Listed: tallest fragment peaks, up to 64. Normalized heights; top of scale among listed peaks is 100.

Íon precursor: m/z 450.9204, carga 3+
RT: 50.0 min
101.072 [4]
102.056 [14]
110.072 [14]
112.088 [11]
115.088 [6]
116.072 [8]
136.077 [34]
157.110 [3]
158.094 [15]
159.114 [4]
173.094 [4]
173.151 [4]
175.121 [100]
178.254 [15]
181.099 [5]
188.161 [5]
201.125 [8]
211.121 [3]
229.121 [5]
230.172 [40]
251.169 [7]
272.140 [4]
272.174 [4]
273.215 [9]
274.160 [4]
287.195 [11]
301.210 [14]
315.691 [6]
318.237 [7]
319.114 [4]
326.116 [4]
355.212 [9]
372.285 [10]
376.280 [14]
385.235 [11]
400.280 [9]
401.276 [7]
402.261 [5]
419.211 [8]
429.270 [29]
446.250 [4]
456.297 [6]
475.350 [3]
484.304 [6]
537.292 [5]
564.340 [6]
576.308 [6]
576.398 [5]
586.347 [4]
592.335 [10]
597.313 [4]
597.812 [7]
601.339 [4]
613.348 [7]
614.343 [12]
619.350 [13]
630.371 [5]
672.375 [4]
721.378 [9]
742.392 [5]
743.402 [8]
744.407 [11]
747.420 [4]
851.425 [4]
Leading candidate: (tmt)-AQYEEVARR
Assignment confidence: 99%
Alternatives: none
PTMs: a TMT 6/10/11-plex tag on the N-terminus
Elemental formula: C55[13C]4H96N17[15N]O18
Theoretical neutral mass: 1349.7255 Da
Mass error: +10.3 ppm
Share of listed intensity explained: 59%
Precursor neutral mass: 1349.739 Da
Order taken from the database: A7-R8
Annotated peaks: 101.072 is Q immonium, 102.056 is E immonium, 112.088 is R-NH3 immonium, 136.077 is Y immonium, 157.110 is y1-H2O, 158.094 is y1-NH3, 175.121 is y1, 201.125 is internal-EV-CO, 229.121 is internal-EV, 230.172 is intact tag, 251.169 is y4^2, 273.215 is a1, 301.210 is b1, 315.691 is y5^2, 385.235 is y3-NH3, 401.276 is a2, 402.261 is y3, 429.270 is b2, 484.304 is y4-NH3, 564.340 is a3, 592.335 is b3, 613.348 is y5-NH3, 630.371 is y5, 721.378 is b4, 742.392 is y6-NH3

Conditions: Sample: Desulfitobacterium hafniense DCB-2. Experimental condition: strain: DCB-2; material: cells; extract: OFF-Gel peptide fraction; fraction: 07. Digestion of the proteins employed trypsin. Instrument: Orbitrap Fusion Lumos, HCD.